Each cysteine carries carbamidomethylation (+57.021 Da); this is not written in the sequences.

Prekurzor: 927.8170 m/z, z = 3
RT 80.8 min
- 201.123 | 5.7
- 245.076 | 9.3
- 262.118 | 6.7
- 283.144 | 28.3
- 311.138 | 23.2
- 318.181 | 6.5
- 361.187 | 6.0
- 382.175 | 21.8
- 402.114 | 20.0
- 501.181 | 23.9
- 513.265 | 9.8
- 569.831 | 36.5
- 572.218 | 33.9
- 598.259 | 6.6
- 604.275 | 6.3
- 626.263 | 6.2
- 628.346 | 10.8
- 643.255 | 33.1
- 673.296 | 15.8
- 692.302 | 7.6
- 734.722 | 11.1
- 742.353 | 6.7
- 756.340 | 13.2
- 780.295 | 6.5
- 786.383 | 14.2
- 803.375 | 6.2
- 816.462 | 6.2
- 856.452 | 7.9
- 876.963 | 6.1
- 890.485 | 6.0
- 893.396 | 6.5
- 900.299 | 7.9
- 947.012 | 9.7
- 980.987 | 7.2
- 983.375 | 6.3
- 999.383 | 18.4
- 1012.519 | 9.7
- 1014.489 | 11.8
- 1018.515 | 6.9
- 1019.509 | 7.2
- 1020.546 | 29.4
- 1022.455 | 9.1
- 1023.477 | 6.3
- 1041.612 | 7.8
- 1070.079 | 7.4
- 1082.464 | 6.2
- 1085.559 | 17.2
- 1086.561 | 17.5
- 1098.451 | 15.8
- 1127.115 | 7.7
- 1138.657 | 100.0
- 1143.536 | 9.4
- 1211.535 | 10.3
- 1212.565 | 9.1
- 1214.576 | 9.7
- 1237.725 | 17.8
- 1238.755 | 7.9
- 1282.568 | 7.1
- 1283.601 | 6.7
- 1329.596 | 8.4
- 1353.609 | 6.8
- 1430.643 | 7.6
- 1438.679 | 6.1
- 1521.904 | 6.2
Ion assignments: 816.462 y7; 1041.612 y9 +PK; 1138.657 y10 +P; 569.831 y10^2+; 1237.725 y11 +V; 947.012 y17^2+; 1020.546 y18^2+ +F; 1070.079 y19^2+ +V; 311.138 b2 +FY; 382.175 b3 +A; 742.353 b6 +FNV; 626.263 b5-NH3; 283.144 a2; 361.187 int. FNV
Likeliest peptide: FYAFNVFNEQGNIVPPKEIATNLR
Estimated probability: 90%
Formula: C129H193N33O36; Calculated monoisotopic mass: 2780.4286 Da; Precursor error: +0.2 ppm; Bond coverage: 9 of 23; Stretches of unproven order: F1-Y2, F4-N5, N8-I13, P16-K17, E18-R24

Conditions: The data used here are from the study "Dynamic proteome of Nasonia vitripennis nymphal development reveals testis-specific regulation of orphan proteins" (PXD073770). The biological source of the sample is Nasonia vitripennis. The digesting enzyme was trypsin. Spectra from Q Exactive HF.